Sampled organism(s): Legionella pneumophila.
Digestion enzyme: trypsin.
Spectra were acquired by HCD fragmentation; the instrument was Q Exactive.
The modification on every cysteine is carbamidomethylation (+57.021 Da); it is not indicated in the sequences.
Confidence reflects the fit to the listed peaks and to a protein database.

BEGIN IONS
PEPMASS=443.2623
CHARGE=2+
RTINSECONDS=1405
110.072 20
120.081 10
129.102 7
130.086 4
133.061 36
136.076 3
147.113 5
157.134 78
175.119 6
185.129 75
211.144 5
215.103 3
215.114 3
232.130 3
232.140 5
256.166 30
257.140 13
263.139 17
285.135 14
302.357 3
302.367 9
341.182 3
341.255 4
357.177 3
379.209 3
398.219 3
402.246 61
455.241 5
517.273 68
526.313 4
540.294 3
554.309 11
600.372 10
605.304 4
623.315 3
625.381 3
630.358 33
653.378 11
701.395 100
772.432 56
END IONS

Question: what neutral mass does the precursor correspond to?
884.510 Da, obtained as 2 × (m/z − 1.00728).

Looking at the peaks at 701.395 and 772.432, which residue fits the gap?
Gap 71.037: alanine (A), residue mass 71.037.

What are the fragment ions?
- 157.134: a2
- 175.119: y1
- 185.129: b2
- 215.114: y2-NH3
- 232.140: y2
- 256.166: b3
- 357.177: int. AIDG
- 402.246: y4
- 517.273: y5
- 630.358: y6
- 701.395: y7
- 772.432: y8

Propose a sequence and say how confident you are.
  IAAIDGIGR 99%